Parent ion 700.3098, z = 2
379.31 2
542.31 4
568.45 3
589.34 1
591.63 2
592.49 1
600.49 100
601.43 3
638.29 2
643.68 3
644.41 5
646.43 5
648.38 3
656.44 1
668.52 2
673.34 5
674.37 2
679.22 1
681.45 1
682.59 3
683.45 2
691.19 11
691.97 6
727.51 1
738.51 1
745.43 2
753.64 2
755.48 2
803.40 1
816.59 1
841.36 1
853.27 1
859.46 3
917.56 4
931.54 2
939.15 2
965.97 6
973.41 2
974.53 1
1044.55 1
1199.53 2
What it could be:
1. LSPENWMYGM[+15.9949]R	95%
Elemental formula: C61H90N16O18S2
Calculated mass: 1398.6060 Da
Precursor error: -0.7 ppm
Explained intensity: 62%
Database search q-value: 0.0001
Neutral mass: 1398.605 Da
Peak annotations: 542.31 [y4] | 673.34 [y5] | 859.46 [y6] | 973.41 [y7] | 600.49 [y9++] | 691.19 [parent-H2O++] | 674.37 [y5 iso1] | 974.53 [y7 iso1]

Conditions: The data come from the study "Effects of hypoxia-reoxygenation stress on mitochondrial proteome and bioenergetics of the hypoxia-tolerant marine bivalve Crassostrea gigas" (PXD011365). Taxon: Magallana gigas. Digestion enzyme: trypsin. Fragment m/z values are accurate only to about 0.5.